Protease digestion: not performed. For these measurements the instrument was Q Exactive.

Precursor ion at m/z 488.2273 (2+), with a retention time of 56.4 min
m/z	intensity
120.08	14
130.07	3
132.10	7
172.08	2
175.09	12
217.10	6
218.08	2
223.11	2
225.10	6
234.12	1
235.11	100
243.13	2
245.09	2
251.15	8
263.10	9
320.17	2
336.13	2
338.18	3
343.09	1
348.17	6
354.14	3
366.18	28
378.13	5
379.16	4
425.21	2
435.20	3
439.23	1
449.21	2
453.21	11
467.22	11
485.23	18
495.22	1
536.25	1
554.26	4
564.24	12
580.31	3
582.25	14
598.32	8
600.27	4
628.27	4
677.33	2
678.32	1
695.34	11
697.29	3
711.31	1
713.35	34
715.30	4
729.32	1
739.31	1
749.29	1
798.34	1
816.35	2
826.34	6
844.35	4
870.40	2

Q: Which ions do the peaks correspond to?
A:
132.10 y1
485.23 y4
598.32 y5
713.35 y6
263.10 b2
378.13 b3
628.27 b5
715.30 b6
844.35 b7
243.13 y2-H2O
467.22 y4-H2O
580.31 y5-H2O
695.34 y6-H2O
245.09 b2-H2O
697.29 b6-H2O
826.34 b7-H2O
235.11 a2
816.35 a7
225.10 internal HS
251.15 internal LH
320.17 internal LHS-H2O
338.18 internal LHS
366.18 internal DLH
453.21 internal DLHS

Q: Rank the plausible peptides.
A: DFDLHSEL
Estimated confidence: secure, 99%

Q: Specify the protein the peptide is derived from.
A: Protein virilizer homolog (VIRMA, Q69YN4), residues 1562 to 1569.